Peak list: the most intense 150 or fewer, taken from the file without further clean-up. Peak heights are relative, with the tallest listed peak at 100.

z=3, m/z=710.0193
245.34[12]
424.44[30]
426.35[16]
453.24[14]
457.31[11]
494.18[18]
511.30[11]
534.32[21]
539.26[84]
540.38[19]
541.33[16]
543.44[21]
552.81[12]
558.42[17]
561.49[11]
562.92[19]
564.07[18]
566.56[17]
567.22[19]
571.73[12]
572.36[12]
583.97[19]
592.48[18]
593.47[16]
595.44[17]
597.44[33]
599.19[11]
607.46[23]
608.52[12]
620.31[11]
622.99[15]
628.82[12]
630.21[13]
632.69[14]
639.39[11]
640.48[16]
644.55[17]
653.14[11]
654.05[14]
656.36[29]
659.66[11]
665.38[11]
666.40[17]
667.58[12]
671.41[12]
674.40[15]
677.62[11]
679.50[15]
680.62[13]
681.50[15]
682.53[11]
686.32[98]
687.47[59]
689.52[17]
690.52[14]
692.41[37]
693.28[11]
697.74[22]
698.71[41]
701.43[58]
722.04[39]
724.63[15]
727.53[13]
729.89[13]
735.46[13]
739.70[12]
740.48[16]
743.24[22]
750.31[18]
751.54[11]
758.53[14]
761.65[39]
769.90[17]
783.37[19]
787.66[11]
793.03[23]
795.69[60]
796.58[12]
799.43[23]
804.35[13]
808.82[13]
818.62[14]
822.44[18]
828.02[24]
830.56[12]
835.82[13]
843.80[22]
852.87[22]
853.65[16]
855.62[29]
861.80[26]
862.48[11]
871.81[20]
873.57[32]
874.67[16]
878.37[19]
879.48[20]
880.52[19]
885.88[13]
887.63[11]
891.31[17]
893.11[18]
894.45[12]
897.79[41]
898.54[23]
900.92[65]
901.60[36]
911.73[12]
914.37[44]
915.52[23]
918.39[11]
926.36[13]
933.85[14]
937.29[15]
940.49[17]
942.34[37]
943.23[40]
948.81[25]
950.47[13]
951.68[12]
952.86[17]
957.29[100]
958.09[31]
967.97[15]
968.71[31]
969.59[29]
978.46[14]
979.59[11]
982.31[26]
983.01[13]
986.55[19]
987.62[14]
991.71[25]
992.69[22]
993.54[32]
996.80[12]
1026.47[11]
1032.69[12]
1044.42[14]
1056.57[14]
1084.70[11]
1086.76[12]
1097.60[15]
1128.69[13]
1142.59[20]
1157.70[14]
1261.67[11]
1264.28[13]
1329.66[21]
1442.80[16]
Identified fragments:
y4: 539.26
y5 +F: 686.32
y6 +L: 799.43
y7 +D: 914.37
y9 +VE: 1142.59
y17++: 957.29
b6: 558.42
b9 +DSL: 873.57
b10 +I: 986.55
b11++ +V: 543.44
b13 +ED: 1329.66
b13++: 665.38
b14 +L: 1442.80
b14++: 722.04
b15++ +F: 795.69
b18++ +DNY: 991.71
y16++ or b17-H2O++: 900.92
y4 isotope: 540.38
b9 isotope: 874.67
y7 isotope: 915.52
b10 isotope: 987.62
Proposed peptide: NTLGTADSLIVEDLFDNYK
ID confidence: confident, 99%
PTMs: none | Calculated mass: 2127.0372 Da | Bonds covered: 10 of 18 | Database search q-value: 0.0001 | Neutral mass: 2127.036 Da | Order not shown by the fragments: N1-T2, L3-A6, D7-L9, D16-Y18

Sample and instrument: Species in the dataset: Bathymodiolus thermophilus and Bathymodiolus azoricus. Recorded for this sample: material: gill tissue. The peptides come from proteins digested with trypsin. Fragment masses are of low resolution, good to about 0.5 m/z.